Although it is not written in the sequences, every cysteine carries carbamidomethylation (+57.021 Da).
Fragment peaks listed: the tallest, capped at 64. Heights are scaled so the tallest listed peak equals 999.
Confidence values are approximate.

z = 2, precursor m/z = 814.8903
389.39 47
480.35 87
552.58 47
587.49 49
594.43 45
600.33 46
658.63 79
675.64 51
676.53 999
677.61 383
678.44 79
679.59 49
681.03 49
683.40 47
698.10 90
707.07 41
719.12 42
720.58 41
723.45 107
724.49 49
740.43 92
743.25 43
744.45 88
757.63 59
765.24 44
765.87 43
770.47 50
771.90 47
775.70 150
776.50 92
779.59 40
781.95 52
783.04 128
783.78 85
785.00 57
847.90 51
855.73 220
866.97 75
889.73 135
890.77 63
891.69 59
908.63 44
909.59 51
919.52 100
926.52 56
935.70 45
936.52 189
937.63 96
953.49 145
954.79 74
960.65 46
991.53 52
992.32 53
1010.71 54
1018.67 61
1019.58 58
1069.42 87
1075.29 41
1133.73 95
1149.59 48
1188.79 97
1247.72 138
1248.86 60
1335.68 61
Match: YAFNDENVPVWFK
Confidence in the match: 99%
Elemental formula: C79H105N17O21; Calculated monoisotopic mass: 1627.7671 Da; Cleavages seen: 9 of 12; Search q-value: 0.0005; Source protein: Putative rRNA methyltransferase (dSpb1, Q9VXK5); Location: 658-670; Species: Drosophila melanogaster; Stretches of unproven order: Y1-A2, P9-V10, F12-K13
Assigned peaks:
y5: 676.53
y5 M+1: 677.61
b8-NH3: 936.52
y6: 775.70
b8: 953.49
y10: 1247.72
y7: 889.73
b6-NH3: 723.45
b8-NH3 M+1: 937.63
y9: 1133.73
b6: 740.43
y11²⁺: 698.10
y3: 480.35
y7 M+1: 890.77
y8: 1018.67
b11: 1335.68
y10 M+1: 1248.86
b6-NH3 M+1: 724.49
b10: 1149.59
b5-NH3: 594.43

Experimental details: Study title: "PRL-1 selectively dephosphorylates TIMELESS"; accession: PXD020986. Sample from Drosophila melanogaster. For digestion, trypsin was used. Mass spectrometer: LTQ Orbitrap Elite. Fragmentation method: CID. Fragment masses are of low resolution, good to about 0.5 m/z.